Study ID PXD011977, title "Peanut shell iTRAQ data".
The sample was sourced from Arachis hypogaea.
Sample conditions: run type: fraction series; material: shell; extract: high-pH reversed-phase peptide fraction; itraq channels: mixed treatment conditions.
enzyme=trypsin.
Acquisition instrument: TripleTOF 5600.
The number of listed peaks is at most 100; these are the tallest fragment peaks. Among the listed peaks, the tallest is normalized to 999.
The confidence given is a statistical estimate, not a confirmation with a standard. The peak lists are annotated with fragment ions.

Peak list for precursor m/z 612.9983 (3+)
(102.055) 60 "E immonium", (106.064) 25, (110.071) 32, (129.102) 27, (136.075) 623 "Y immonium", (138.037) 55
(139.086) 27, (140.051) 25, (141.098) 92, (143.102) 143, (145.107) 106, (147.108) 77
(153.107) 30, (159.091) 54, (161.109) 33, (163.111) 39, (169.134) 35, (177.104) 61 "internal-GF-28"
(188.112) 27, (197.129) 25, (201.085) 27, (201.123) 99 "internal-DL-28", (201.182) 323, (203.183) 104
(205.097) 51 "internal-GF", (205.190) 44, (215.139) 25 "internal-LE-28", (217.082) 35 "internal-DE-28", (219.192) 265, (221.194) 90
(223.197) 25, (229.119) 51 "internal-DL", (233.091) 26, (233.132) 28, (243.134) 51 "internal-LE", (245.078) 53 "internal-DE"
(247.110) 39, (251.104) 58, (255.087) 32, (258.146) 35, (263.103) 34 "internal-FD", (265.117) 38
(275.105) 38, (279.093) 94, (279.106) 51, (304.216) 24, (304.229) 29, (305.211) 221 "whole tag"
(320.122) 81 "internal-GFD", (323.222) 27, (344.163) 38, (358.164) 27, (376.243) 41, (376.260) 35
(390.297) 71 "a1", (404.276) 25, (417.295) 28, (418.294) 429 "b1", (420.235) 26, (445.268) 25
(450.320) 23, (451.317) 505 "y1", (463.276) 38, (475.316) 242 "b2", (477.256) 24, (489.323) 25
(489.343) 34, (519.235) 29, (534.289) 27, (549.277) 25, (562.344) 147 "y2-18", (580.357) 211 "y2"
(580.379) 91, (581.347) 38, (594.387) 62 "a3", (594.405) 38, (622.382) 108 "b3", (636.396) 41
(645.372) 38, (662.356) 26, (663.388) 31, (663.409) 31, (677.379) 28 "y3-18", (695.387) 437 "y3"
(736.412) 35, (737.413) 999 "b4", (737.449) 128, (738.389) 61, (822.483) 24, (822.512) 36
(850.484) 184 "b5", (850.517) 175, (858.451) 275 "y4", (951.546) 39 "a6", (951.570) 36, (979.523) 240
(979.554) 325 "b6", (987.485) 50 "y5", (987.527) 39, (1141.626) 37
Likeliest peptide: (+304.21)-IGFDLEYDEK(+304.21)
Match confidence: 99%
PTMs: an iTRAQ 8-plex tag on the N-terminus and an iTRAQ 8-plex tag on K10
Error: -1.9 ppm
Measured neutral mass: 1835.973 Da